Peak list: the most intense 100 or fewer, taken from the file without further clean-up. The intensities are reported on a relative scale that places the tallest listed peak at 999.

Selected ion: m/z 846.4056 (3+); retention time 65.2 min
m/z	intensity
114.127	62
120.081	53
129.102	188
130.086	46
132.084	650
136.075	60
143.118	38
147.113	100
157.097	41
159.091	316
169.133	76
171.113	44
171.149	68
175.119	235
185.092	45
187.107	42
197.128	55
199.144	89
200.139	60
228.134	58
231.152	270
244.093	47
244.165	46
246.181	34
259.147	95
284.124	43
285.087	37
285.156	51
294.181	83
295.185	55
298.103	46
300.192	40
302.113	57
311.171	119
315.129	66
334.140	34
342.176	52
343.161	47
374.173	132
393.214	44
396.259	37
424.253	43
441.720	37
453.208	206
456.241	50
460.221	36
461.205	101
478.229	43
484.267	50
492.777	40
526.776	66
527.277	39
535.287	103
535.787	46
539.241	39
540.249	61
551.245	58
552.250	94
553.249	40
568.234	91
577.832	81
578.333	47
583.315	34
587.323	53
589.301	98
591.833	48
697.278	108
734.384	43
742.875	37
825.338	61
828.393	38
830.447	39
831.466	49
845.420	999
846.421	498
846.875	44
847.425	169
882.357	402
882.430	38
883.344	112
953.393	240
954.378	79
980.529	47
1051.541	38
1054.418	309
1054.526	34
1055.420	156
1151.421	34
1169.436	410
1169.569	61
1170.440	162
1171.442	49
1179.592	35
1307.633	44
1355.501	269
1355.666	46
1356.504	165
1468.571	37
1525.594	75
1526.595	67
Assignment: EVDGKQVELALWDTAGQEDYDR
Reliability: 90%
Runners-up: -
Formula: C109H165N29O41
Theoretical neutral mass: 2536.1718 Da
Bond coverage: 7 of 21
Ions assigned:
136.075: imm. Y
159.091: imm. W
175.119: y1
315.129: internal GQE
453.208: y3
568.234: y4
697.278: y5
825.338: y6
882.357: y7
953.393: y8
1051.541: b10-H2O

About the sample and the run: The sample under study is from Homo sapiens. Recorded for this sample: clinical group: histologically normal; time: adult; material: CD8+ T cells; extract: basic reversed-phase peptide fractionation; method: basic reversed-phase fractionation, LTQ Orbitrap Elite; fraction: 18. Precursor fragmentation: HCD.